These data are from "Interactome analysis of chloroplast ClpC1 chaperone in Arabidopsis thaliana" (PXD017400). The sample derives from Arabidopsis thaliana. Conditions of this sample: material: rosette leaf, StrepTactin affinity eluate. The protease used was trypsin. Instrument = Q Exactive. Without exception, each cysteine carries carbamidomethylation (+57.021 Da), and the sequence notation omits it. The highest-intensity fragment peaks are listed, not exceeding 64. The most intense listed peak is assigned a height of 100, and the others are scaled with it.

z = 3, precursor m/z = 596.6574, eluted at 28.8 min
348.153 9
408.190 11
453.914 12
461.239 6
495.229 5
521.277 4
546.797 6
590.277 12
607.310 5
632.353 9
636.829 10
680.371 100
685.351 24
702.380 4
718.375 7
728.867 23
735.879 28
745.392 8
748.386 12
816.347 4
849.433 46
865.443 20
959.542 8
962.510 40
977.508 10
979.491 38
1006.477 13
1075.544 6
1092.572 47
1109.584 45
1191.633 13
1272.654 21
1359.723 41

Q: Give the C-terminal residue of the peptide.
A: Lysine, K.

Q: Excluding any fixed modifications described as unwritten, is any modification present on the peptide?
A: Modifications to report: none.

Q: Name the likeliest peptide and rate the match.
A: ISVEPAVLNFKEANEK
How sure: confident

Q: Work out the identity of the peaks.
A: 461.239: y4, 546.797: y9^2, 590.277: y5, 680.371: y12^2, 718.375: y6, 735.879: y13-H2O^2, 748.386: b14-NH3^2, 865.443: y7, 979.491: y8, 1075.544: y9-NH3, 1092.572: y9, 1191.633: y10, 1359.723: y12

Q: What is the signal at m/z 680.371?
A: m/z 680.371 corresponds to y12^2, i.e. the last 12 residues (PAVLNFKEANEK), charge 2+.